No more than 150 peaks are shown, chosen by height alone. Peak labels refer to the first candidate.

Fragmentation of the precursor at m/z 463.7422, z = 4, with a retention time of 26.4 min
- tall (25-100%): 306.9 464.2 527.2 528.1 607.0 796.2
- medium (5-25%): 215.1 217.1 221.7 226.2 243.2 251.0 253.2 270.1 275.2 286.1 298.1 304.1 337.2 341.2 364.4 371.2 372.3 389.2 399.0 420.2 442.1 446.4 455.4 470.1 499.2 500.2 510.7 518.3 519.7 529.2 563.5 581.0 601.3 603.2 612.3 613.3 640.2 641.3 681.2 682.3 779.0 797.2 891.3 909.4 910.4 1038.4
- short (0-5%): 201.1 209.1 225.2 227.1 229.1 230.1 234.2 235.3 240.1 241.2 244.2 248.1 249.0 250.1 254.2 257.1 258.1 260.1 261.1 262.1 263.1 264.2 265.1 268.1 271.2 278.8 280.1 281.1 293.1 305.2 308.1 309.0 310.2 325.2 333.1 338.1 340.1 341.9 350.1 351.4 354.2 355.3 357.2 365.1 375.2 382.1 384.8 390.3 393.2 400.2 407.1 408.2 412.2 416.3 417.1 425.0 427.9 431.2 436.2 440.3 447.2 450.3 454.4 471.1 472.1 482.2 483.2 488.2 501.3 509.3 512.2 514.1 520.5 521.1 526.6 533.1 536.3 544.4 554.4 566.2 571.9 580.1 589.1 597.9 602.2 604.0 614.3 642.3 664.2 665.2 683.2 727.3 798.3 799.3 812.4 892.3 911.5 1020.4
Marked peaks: y3 = 389.2 | y4 = 518.3 | y5 = 681.2 | y6 = 796.2 | y7 = 909.4 | y9²⁺ = 563.5 | y10²⁺ = 607.0 | b2 = 270.1 | b5 = 527.2 | b6 = 640.2 | y8-H2O²⁺ = 510.7 | a4 = 442.1 | a5 = 499.2 | a6 = 612.3 | y8²⁺ or b10-H2O²⁺ = 519.7 | y3 iso1 = 390.3 | b5 iso1 = 528.1 | b6 iso1 = 641.3 | y5 iso1 = 682.3 | y6 iso1 = 797.2 | y7 iso1 = 910.4
Sequences that fit: {"LREAGISSEIDYENKK": 0.99}
Modified residues: none
Elemental formula: C79H130N22O29
Theoretical neutral mass: 1850.9374 Da
Precursor error: +1.2 ppm
Explained intensity: 40%
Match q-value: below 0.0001
Source protein: Histidine--tRNA ligase (hisS, O32039)
Precursor neutral mass: 1850.940 Da

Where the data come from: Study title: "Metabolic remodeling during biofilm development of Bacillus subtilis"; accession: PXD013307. Organism of origin: Bacillus subtilis subsp. subtilis NCIB 3610 = ATCC 6051 = DSM 10. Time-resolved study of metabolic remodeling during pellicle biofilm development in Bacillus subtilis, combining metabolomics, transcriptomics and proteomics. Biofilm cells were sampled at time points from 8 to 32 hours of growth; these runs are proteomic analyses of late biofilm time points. Proteins were digested with trypsin. MS/MS fragmentation: HCD. Fragment m/z values are accurate only to about 0.5.